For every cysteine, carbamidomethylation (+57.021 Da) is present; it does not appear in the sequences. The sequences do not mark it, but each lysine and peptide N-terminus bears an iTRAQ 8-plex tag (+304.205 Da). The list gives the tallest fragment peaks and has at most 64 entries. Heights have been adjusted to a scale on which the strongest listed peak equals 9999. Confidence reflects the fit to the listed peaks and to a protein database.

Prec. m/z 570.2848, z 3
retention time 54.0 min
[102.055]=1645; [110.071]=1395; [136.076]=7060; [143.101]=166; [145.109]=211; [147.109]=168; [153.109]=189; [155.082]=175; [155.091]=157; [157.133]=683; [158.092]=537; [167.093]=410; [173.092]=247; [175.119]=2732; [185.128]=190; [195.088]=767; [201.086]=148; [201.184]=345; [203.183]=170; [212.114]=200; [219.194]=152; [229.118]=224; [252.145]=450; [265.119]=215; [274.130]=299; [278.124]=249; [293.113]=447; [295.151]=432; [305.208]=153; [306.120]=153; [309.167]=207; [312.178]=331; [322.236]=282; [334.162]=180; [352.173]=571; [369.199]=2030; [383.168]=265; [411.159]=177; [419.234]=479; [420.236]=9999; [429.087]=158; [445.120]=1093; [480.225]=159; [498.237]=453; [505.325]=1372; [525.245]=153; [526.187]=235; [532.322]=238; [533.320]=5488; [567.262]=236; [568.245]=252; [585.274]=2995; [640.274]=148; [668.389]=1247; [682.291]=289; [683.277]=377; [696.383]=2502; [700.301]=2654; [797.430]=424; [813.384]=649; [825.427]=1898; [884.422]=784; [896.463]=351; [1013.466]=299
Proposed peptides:
1. DLYEAIDSEGHR (confident)
Modifications: only the fixed ones | Elemental formula: C66[13C]7H113N20[15N]O26 | Bond coverage: 11 of 11 | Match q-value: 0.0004 | Neutral mass: 1707.833 Da | Stretches of unproven order: none
Annotation: 102.055 = Imm-E | 110.071 = Imm-H | 136.076 = Imm-Y | 157.133 = int AI-CO | 158.092 = y(1)-NH3 | 167.093 = int GH-CO | 173.092 = int EA-CO | 175.119 = y(1) | 185.128 = int AI | 195.088 = int GH | 201.086 = int EA | 229.118 = int ID | 265.119 = int YE-CO | 293.113 = int YE | 295.151 = y(2)-NH3 | 305.208 = tag ion | 312.178 = y(2) | 352.173 = y(3)-NH3 | 369.199 = y(3) | 411.159 = int SEGH | 420.236 = b(1) | 480.225 = y(4)-H2O | 498.237 = y(4) | 505.325 = a(2) | 533.320 = b(2) | 567.262 = y(5)-H2O | 568.245 = y(5)-NH3 | 585.274 = y(5) | 668.389 = a(3) | 682.291 = y(6)-H2O | 683.277 = y(6)-NH3 | 696.383 = b(3) | 700.301 = y(6) | 797.430 = a(4) | 813.384 = y(7) | 825.427 = b(4) | 884.422 = y(8) | 896.463 = b(5) | 1013.466 = y(9)

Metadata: Derived from Rattus rattus. Recorded for this sample: material: INS-1E insulinoma cells; strain: INS-1E. Peptides were produced with trypsin as the protease. Setup: LTQ Orbitrap Velos, HCD.